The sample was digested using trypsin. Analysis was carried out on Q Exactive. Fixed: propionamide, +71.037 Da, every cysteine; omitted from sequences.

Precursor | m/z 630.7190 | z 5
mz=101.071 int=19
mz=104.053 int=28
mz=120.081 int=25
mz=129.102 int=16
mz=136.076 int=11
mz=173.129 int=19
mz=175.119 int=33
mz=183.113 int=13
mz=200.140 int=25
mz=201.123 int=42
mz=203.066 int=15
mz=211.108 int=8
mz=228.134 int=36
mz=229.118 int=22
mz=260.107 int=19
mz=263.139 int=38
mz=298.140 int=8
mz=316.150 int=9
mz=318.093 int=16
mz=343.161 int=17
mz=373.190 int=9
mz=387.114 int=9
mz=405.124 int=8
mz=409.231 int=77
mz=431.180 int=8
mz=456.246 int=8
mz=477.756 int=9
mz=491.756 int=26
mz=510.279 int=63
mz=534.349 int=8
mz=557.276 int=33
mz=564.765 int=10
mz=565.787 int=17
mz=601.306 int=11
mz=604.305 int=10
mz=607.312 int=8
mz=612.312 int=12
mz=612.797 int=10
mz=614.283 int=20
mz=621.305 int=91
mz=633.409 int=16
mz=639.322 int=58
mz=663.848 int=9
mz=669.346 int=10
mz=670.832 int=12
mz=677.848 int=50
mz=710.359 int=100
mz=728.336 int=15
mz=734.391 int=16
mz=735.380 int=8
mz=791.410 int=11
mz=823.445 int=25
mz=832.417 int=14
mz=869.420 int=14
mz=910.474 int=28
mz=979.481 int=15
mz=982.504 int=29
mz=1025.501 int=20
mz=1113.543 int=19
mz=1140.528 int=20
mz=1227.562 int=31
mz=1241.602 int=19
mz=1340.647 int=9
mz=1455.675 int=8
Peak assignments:
y1 175.12
y3 409.23
y4 510.28
y6 710.36
y7 823.45
y8 910.47
y9 1025.50
y10 1140.53
y11 1227.56
y11++ 614.28
y12 1340.65
y12++ 670.83
y13 1455.68
y13++ 728.34
b7 869.42
b8 982.50
b8++ 491.76
b9 1113.54
b9++ 557.28
b10 1241.60
b10++ 621.31
b11++ 677.85
b12++ 734.39
b13++ 791.41
b10-NH3++ 612.80
LS-CO internal 173.13
LS-H2O internal 183.11
LN-CO internal 200.14
LS internal 201.12
SD internal 203.07
LN internal 228.13
LD internal 229.12
MQ internal 260.11
DLS-H2O internal 298.14
DLS internal 316.15
SDD internal 318.09
NLD internal 343.16
IMQ internal 373.19
SDDS internal 405.12
DLSD internal 431.18
LNLD internal 456.25
imm Q 101.07
imm M 104.05
Rank 1: IKEHMTEIMQLLNLDLSDDSLAETPHR
Match probability: 0.99
Precursor error: +1.7 ppm | Backbone bonds with an ion: 18 of 26 | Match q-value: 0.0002 | Observed mass: 3148.559 Da | Order not shown by the fragments: I1-E7, A22-E23, P25-H26